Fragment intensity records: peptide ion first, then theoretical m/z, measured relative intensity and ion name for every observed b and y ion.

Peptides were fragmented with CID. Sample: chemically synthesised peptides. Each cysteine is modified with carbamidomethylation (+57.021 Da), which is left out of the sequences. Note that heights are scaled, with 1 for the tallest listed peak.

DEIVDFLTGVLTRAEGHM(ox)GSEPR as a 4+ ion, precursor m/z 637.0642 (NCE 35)
• 1459.779=0.001 = b13
• 1303.678=0.001 = b12
• 1215.608=0.001 = y22 2+
• 1202.630=0.001 = b11
• 1186.065=0.001 = b22 2+
• 1151.086=0.001 = y21 2+
• 1137.539=0.001 = b21 2+
• 1094.544=0.001 = y20 2+
• 1089.546=0.001 = b10
• 1086.463=0.001 = y10
• 1045.010=0.002 = y19 2+
• 1029.502=0.001 = b19 2+
• 1015.426=0.018 = y9
• 1000.991=0.001 = b18 2+
• 990.478=0.001 = b9
• 987.497=0.001 = y18 2+
• 933.456=0.005 = b8
• 927.473=0.001 = b17 2+
• 913.963=0.001 = y17 2+
• 886.384=0.001 = y8
• 857.420=0.008 = y16 2+
• 832.409=0.006 = b7
• 830.433=0.002 = b15 2+
• 829.362=0.001 = y7
• 810.741=0.004 = y22 3+
• 806.897=0.004 = y15 2+
• 791.046=0.024 = b22 3+
• 778.386=0.006 = y14 2+
• 765.912=0.002 = b14 2+
• 758.695=0.002 = b21 3+
• 730.393=1.000 = b13 2+
• 728.852=0.004 = y13 2+
• 719.325=0.008 = b6
• 715.681=0.002 = b20 3+
• 692.303=0.004 = y6
• 686.670=0.001 = b19 3+
• 667.663=0.001 = b18 3+
• 658.667=0.030 = y18 3+
• 621.786=0.004 = y11 2+
• 618.651=0.004 = b17 3+
• 572.256=0.058 = b5
• 545.268=0.003 = y5
• 543.735=0.004 = y10 2+
• 519.260=0.005 = y14 3+
• 508.217=0.002 = y9 2+
• 488.246=0.001 = y4
• 457.229=0.020 = b4
• 448.542=0.006 = y12 3+
• 443.695=0.006 = y8 2+
• 415.185=0.002 = y7 2+
• 414.860=0.001 = y11 3+
• 401.214=0.001 = y3
• 358.161=0.052 = b3
• 346.655=0.001 = y6 2+
• 339.147=0.001 = y9 3+
• 296.133=0.001 = y8 3+
• 277.126=0.001 = y7 3+
• 273.138=0.003 = y5 2+
• 272.172=0.024 = y2
• 245.077=0.067 = b2
• 244.627=0.001 = y4 2+
• 201.111=0.001 = y3 2+

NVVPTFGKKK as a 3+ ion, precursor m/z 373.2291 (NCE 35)
• 843.472=0.001 = b8
• 805.493=0.001 = y7
• 715.377=0.001 = b7
• 708.440=0.001 = y6
• 658.356=0.001 = b6
• 607.393=0.001 = y5
• 511.287=0.001 = b5
• 502.319=0.047 = y9 2+
• 486.287=0.002 = b9 2+
• 460.324=0.002 = y4
• 452.784=1.000 = y8 2+
• 422.240=0.001 = b8 2+
• 410.240=0.001 = b4
• 403.303=0.163 = y3
• 403.250=0.163 = y7 2+
• 354.724=0.007 = y6 2+
• 313.187=0.018 = b3
• 304.200=0.001 = y5 2+
• 275.208=0.001 = y2
• 230.666=0.001 = y4 2+
• 214.119=0.111 = b2
• 202.155=0.001 = y3 2+
• 147.113=0.003 = y1
• 138.108=0.001 = y2 2+

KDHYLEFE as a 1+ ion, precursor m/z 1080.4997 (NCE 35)
• 952.405=0.392 = y7
• 933.446=0.649 = b7
• 837.378=0.571 = y6
• 786.378=1.000 = b6
• 700.319=0.042 = y5
• 657.336=0.620 = b5
• 544.251=0.497 = b4
• 537.255=0.044 = y4
• 424.171=0.020 = y3
• 381.188=0.100 = b3

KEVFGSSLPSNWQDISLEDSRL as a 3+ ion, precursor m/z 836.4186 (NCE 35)
• 1775.860=0.001 = b16
• 1688.828=0.008 = b15
• 1659.797=0.006 = y14
• 1575.744=0.009 = b14
• 1562.745=0.011 = y13
• 1475.713=0.006 = y12
• 1460.717=0.029 = b13
• 1361.670=0.029 = y11
• 1332.658=0.061 = b12
• 1188.577=0.188 = b21 2+
• 1175.590=0.174 = y10
• 1146.579=0.092 = b11
• 1125.556=0.029 = y20 2+
• 1110.526=0.093 = b20 2+
• 1076.021=0.066 = y19 2+
• 1067.010=0.129 = b19 2+
• 1047.532=0.356 = y9
• 1032.536=0.031 = b10
• 1009.497=0.220 = b18 2+
• 1002.487=0.067 = y18 2+
• 973.976=0.031 = y17 2+
• 945.504=0.207 = b9
• 944.976=0.207 = b17 2+
• 932.505=0.191 = y8
• 930.460=0.059 = y16 2+
• 888.434=0.163 = b16 2+
• 886.944=0.068 = y15 2+
• 848.451=0.605 = b8
• 844.918=0.132 = b15 2+
• 830.402=0.012 = y14 2+
• 819.421=1.000 = y7
• 788.376=0.329 = b14 2+
• 735.367=0.081 = b7
• 732.389=0.400 = y6
• 730.862=0.227 = b13 2+
• 681.338=0.091 = y11 2+
• 666.833=0.154 = b12 2+
• 648.335=0.077 = b6
• 619.305=0.513 = y5
• 588.299=0.047 = y10 2+
• 561.303=0.025 = b5
• 524.269=0.003 = y9 2+
• 504.282=0.050 = b4
• 490.262=0.204 = y4
• 473.256=0.009 = b9 2+
• 466.756=0.026 = y8 2+
• 410.214=0.002 = y7 2+
• 375.235=0.171 = y3
• 368.187=0.005 = b7 2+
• 357.213=0.048 = b3
• 324.671=0.003 = b6 2+
• 288.203=0.017 = y2
• 281.155=0.014 = b5 2+
• 258.145=0.005 = b2

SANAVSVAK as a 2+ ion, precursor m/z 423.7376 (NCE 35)
• 759.436=0.014 = y8
• 700.362=0.088 = b8
• 688.399=1.000 = y7
• 629.325=0.026 = b7
• 574.356=0.345 = y6
• 530.257=0.068 = b6
• 503.319=0.439 = y5
• 443.225=0.143 = b5
• 404.250=0.488 = y4
• 380.222=0.159 = y8 2+
• 344.703=0.470 = y7 2+
• 344.156=0.470 = b4
• 317.218=0.098 = y3
• 287.682=0.022 = y6 2+
• 273.119=0.072 = b3
• 252.163=0.020 = y5 2+
• 218.150=0.072 = y2
• 159.076=0.251 = b2
• 147.113=0.076 = y1

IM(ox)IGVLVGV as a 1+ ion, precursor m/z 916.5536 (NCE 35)
• 803.470=0.019 = y8
• 799.475=0.273 = b8
• 742.453=1.000 = b7
• 656.434=0.088 = y7
• 643.385=0.298 = b6
• 543.350=0.012 = y6
• 530.301=0.160 = b5
• 486.329=0.005 = y5
• 431.232=0.011 = b4
• 387.260=0.006 = y4
• 374.211=0.016 = b3
• 274.176=0.001 = y3
• 261.127=0.004 = b2

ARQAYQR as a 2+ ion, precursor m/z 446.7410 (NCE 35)
• 821.438=0.003 = y6
• 718.363=0.417 = b6
• 665.337=1.000 = y5
• 590.305=0.285 = b5
• 537.278=0.193 = y4
• 466.241=0.146 = y3
• 427.241=0.354 = b4
• 411.222=0.324 = y6 2+
• 333.172=0.210 = y5 2+
• 303.178=0.248 = y2
• 269.143=0.059 = y4 2+
• 228.146=0.292 = b2
• 214.124=0.038 = b4 2+
• 175.119=0.364 = y1

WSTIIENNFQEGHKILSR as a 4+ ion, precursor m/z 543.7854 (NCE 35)
• 1105.531=0.007 = b9
• 999.508=0.002 = b17 2+
• 993.524=0.001 = y17 2+
• 958.463=0.062 = b8
• 939.537=0.009 = y8
• 844.420=0.101 = b7
• 842.942=0.180 = y14 2+
• 842.908=0.180 = b14 2+
• 810.494=0.018 = y7
• 786.400=0.460 = y13 2+
• 778.860=0.180 = b13 2+
• 753.473=0.008 = y6
• 730.377=0.099 = b6
• 721.879=0.679 = y12 2+
• 664.857=0.546 = y11 2+
• 662.685=0.998 = y17 3+
• 637.664=0.069 = b16 3+
• 633.674=0.460 = y16 3+
• 616.414=0.035 = y5
• 607.836=1.000 = y10 2+
• 601.334=0.103 = b5
• 599.992=0.986 = y15 3+
• 599.969=0.986 = b15 3+
• 534.301=0.357 = y9 2+
• 524.602=0.534 = y13 3+
• 488.319=0.229 = y4
• 488.250=0.229 = b4
• 481.588=0.589 = y12 3+
• 470.272=0.272 = y8 2+
• 443.574=0.168 = y11 3+
• 405.751=0.202 = y7 2+
• 405.560=0.202 = y10 3+
• 377.240=0.026 = y6 2+
• 375.235=0.131 = y3
• 375.166=0.131 = b3
• 356.537=0.058 = y9 3+
• 313.851=0.053 = y8 3+
• 308.711=0.036 = y5 2+
• 274.119=0.200 = b2
• 262.151=0.032 = y2
• 251.829=0.005 = y6 3+
• 188.121=0.012 = y3 2+
• 175.119=0.026 = y1

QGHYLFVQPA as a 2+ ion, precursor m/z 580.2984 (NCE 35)
• 1031.531=0.001 = y9
• 974.509=0.313 = y8
• 973.489=1.000 = b8
• 845.430=0.189 = b7
• 837.451=0.002 = y7
• 746.362=0.047 = b6
• 674.387=0.007 = y6
• 599.294=0.068 = b5
• 561.303=0.054 = y5
• 535.775=0.252 = b9 2+
• 516.269=0.003 = y9 2+
• 487.248=0.147 = b8 2+
• 423.219=0.002 = b7 2+
• 414.235=0.024 = y4
• 323.146=0.007 = b3
• 315.166=0.071 = y3
• 187.108=0.401 = y2

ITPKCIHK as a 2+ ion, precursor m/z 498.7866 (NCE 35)
• 883.482=0.008 = y7
• 850.460=0.069 = b7
• 782.434=0.194 = y6
• 713.401=0.023 = b6
• 600.317=0.029 = b5
• 557.286=0.055 = y4
• 440.287=0.132 = b4
• 397.256=0.083 = y3
• 391.721=1.000 = y6 2+
• 357.204=0.028 = b6 2+
• 343.194=0.041 = y5 2+
• 312.192=0.064 = b3
• 284.172=0.057 = y2
• 279.147=0.050 = y4 2+
• 215.139=0.072 = b2
• 147.113=0.057 = y1

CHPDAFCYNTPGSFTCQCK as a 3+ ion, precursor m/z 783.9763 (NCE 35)
• 1420.541=0.014 = b12
• 1363.519=0.003 = b11
• 1299.546=0.014 = y11
• 1266.467=0.192 = b10
• 1185.503=0.057 = y10
• 1165.419=0.089 = b9
• 1102.408=0.086 = b18 2+
• 1095.446=0.028 = y18 2+
• 1084.455=0.701 = y9
• 1051.376=0.073 = b8
• 1026.916=0.018 = y17 2+
• 987.402=0.146 = y8
• 978.390=0.017 = y16 2+
• 958.363=0.040 = b16 2+
• 930.381=0.068 = y7
• 888.313=0.090 = b7
• 885.358=0.034 = y14 2+
• 878.348=0.046 = b15 2+
• 843.349=0.095 = y6
• 827.824=0.097 = b14 2+
• 754.290=0.160 = b13 2+
• 731.808=0.067 = y12 2+
• 728.282=0.086 = b6
• 696.280=0.139 = y5
• 682.263=0.043 = b11 2+
• 650.276=0.054 = y11 2+
• 633.737=1.000 = b10 2+
• 595.233=0.109 = y4
• 593.255=0.195 = y10 2+
• 583.213=0.128 = b9 2+
• 581.214=0.049 = b5
• 542.731=0.679 = y9 2+
• 526.192=0.045 = b8 2+
• 510.177=0.020 = b4
• 494.205=0.009 = y8 2+
• 444.660=0.008 = b7 2+
• 435.202=0.029 = y3
• 422.178=0.022 = y6 2+
• 395.150=0.006 = b3
• 307.143=0.030 = y2
• 298.120=0.085 = y4 2+
• 298.097=0.085 = b2

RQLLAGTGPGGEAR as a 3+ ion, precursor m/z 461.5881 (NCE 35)
• 1008.559=0.001 = b11
• 985.506=0.001 = y11
• 951.537=0.001 = b10
• 894.516=0.001 = b9
• 872.422=0.005 = y10
• 801.385=0.015 = y9
• 797.463=0.208 = b8
• 744.363=0.009 = y8
• 740.441=0.120 = b7
• 643.316=0.121 = y7
• 639.394=0.046 = b6
• 604.823=0.017 = b13 2+
• 586.294=1.000 = y6
• 582.372=0.221 = b5
• 549.799=0.005 = y12 2+
• 511.335=0.133 = b4
• 504.783=0.036 = b11 2+
• 493.257=0.006 = y11 2+
• 489.242=0.211 = y5
• 447.761=0.036 = b9 2+
• 436.715=0.043 = y10 2+
• 432.220=0.148 = y4
• 401.196=0.105 = y9 2+
• 398.251=0.069 = b3
• 370.724=0.010 = b7 2+
• 285.167=0.016 = b2
• 216.614=0.001 = y4 2+
• 199.629=0.005 = b3 2+
• 188.103=0.001 = y3 2+
• 175.119=0.014 = y1
• 143.087=0.001 = b2 2+

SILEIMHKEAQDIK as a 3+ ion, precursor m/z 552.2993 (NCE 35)
• 1395.694=0.001 = b12
• 1152.608=0.001 = b10
• 1099.556=0.001 = y9
• 1081.571=0.001 = b9
• 968.516=0.002 = y8
• 952.528=0.002 = b8
• 831.457=0.008 = y7
• 824.433=0.006 = b7
• 784.429=0.006 = y13 2+
• 754.893=0.017 = b13 2+
• 727.887=1.000 = y12 2+
• 703.362=0.016 = y6
• 698.350=0.629 = b12 2+
• 687.375=0.008 = b6
• 671.345=0.136 = y11 2+
• 640.837=0.006 = b11 2+
• 606.824=0.049 = y10 2+
• 576.808=0.007 = b10 2+
• 574.320=0.012 = y5
• 556.334=0.002 = b5
• 550.282=0.001 = y9 2+
• 503.282=0.015 = y4
• 484.762=0.014 = y8 2+
• 443.250=0.011 = b4
• 416.232=0.011 = y7 2+
• 375.224=0.003 = y3
• 352.185=0.002 = y6 2+
• 314.207=0.008 = b3
• 260.197=0.120 = y2
• 252.145=0.001 = y4 2+
• 201.123=0.042 = b2
• 188.116=0.001 = y3 2+

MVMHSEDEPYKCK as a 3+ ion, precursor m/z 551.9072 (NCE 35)
• 1347.571=0.001 = b11
• 1292.558=0.001 = y10
• 1219.476=0.003 = b10
• 1155.499=0.025 = y9
• 1068.467=0.009 = y8
• 1056.412=0.001 = b9
• 959.360=0.081 = b8
• 939.424=0.014 = y7
• 830.317=0.323 = b7
• 824.397=0.023 = y6
• 761.837=0.262 = y12 2+
• 754.304=0.039 = b12 2+
• 715.290=0.044 = b6
• 712.303=1.000 = y11 2+
• 695.354=0.130 = y5
• 674.289=0.068 = b11 2+
• 646.782=0.358 = y10 2+
• 610.242=0.003 = b10 2+
• 598.302=0.049 = y4
• 586.248=0.013 = b5
• 578.253=0.165 = y9 2+
• 534.737=0.092 = y8 2+
• 499.216=0.048 = b4
• 480.184=0.034 = b8 2+
• 470.216=0.093 = y7 2+
• 435.238=0.036 = y3
• 412.702=0.125 = y6 2+
• 362.157=0.015 = b3
• 358.149=0.008 = b6 2+
• 348.181=0.206 = y5 2+
• 307.143=0.044 = y2
• 299.655=0.011 = y4 2+
• 293.627=0.006 = b5 2+
• 250.111=0.001 = b4 2+
• 231.116=0.099 = b2
• 218.123=0.001 = y3 2+